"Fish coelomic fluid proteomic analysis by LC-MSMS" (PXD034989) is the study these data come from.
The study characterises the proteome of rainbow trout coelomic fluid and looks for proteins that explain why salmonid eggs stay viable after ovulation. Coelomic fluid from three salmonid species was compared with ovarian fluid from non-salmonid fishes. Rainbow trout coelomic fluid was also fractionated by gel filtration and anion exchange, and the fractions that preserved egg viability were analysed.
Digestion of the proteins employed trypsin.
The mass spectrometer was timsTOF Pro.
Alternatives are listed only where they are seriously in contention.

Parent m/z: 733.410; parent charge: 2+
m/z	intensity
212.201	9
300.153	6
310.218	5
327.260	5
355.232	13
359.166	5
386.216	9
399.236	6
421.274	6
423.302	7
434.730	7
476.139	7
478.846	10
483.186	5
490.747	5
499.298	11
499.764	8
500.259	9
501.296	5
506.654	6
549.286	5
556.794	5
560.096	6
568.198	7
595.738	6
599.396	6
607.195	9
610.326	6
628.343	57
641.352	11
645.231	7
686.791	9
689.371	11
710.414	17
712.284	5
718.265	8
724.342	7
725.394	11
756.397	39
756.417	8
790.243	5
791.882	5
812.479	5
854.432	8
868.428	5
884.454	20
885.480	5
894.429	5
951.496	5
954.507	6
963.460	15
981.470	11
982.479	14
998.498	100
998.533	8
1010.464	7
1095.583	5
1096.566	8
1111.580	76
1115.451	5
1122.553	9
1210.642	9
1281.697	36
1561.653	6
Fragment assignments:
m/z 386.216: y4
m/z 499.298: y5
m/z 628.343: y6
m/z 756.397: y7
m/z 884.454: y8
m/z 998.498: y9
m/z 499.764: y9²⁺
m/z 1111.580: y10
m/z 1210.642: y11
m/z 1281.697: y12
m/z 641.352: y12²⁺
m/z 355.232: b4
m/z 710.414: b7
m/z 610.326: y6-H2O
m/z 981.470: y9-NH3
m/z 490.747: y9-H2O²⁺
m/z 689.371: y13-NH3²⁺
m/z 300.153: internal EIG
m/z 982.479: y9-NH3 iso1
Sequence: AIAVLNQQEIGGPR, probability 0.99
Calculated monoisotopic mass: 1464.8049 Da
Bonds covered: 9 of 13
Protein match: Alpha-galactosidase (gla, A0A8C9ZC05)